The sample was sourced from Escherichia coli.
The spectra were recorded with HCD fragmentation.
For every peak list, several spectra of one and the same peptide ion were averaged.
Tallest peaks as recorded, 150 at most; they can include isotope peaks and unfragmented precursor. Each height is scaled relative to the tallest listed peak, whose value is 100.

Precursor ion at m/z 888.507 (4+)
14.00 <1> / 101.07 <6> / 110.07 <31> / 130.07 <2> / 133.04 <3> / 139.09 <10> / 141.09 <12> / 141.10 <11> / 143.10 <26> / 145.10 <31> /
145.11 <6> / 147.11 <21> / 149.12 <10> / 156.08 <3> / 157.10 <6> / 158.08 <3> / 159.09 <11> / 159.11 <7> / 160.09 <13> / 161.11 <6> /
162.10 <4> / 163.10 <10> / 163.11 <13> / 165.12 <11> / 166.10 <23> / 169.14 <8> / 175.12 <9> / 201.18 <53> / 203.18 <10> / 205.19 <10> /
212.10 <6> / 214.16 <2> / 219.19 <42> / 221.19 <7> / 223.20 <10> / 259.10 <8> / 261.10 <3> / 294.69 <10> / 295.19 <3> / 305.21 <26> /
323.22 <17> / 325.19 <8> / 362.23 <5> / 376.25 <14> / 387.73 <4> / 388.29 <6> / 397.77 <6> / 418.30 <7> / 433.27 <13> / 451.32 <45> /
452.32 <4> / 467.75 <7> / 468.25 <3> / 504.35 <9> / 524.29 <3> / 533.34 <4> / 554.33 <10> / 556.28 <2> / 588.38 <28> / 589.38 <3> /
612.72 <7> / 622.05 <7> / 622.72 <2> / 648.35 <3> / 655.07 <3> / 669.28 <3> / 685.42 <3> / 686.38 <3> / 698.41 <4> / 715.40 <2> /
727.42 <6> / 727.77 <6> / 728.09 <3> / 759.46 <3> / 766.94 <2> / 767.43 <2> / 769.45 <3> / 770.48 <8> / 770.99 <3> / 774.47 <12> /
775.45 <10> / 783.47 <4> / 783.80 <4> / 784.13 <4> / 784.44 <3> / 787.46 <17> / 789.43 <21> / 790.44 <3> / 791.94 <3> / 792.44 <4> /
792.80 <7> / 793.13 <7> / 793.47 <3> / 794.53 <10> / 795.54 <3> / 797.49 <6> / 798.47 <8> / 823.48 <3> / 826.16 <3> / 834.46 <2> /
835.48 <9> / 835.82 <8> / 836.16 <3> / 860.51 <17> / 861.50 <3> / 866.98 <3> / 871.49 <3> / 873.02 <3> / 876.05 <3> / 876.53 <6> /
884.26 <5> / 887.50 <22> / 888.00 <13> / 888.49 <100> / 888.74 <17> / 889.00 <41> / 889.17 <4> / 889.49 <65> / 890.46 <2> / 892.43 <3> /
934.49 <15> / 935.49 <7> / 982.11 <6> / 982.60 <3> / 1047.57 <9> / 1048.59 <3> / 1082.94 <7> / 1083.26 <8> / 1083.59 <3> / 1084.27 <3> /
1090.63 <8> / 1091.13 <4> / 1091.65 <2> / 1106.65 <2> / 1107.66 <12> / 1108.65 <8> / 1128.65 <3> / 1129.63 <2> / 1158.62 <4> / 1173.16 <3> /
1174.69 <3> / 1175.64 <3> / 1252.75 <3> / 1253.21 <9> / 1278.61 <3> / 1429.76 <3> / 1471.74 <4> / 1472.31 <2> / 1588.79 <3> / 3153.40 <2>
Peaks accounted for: 451.32: y_1 +K(itraq8), 588.38: y_2 +H, 294.69: y_2(2+), 774.47: y_3 +W, 387.73: y_3(2+), 934.49: y_4 +C(cam), 467.75: y_4(2+), 1047.57: y_5 +I, 524.29: y_5(2+), 1175.64: y_6 +Q, 686.38: y_8(2+) +PV, 1588.79: y_10 +C(cam)G, 362.23: b_1 +(itraq8)-G, 794.53: b_2 +K(itraq8), 397.77: b_2(2+), 1107.66: b_5 +PTN(deam), 554.33: b_5(2+), 770.48: b_6(2+) +K(itraq8), 876.05: b_8(2+) +PN, 622.05: b_9(3+) +L, 982.11: b_10(2+) +V, 655.07: b_10(3+), 1090.63: b_12(2+) +C(cam)G, 727.42: b_12(3+), 792.80: b_14(3+) +PV, 1252.75: b_15(2+) +Q, 835.48: b_15(3+), 1158.62: y_6-17, 884.26: precursor-17(4+), 325.19: int(PNL), 101.07: immonium Q, 110.07: immonium H, 133.04: immonium C(cam), 159.09: immonium W, 305.21: cleaved tag, 295.19: y_2(2+) M+1, 452.32: y_1 M+1, 468.25: y_4(2+) M+1, 589.38: y_2 M+1, 770.99: b_6(2+) M+1, 793.13: b_14(3+) M+1, 793.47: b_14(3+) M+2, 795.54: b_2 M+1, 835.82: b_15(3+) M+1, 836.16: b_15(3+) M+2, 935.49: y_4 M+1, 982.60: b_10(2+) M+1, 1048.59: y_5 M+1, 1091.13: b_12(2+) M+1, 1108.65: b_5 M+1
Interpretation: (itraq8)-GK(itraq8)PTN(deam)K(itraq8)PNLVC(cam)GPVQIC(cam)WHK(itraq8)
Est. probability: 98%
Molecular formula: C131[13C]28H260N42[15N]4O40S2
Matched intensity: 29%
Backbone bonds with an ion: 14 of 19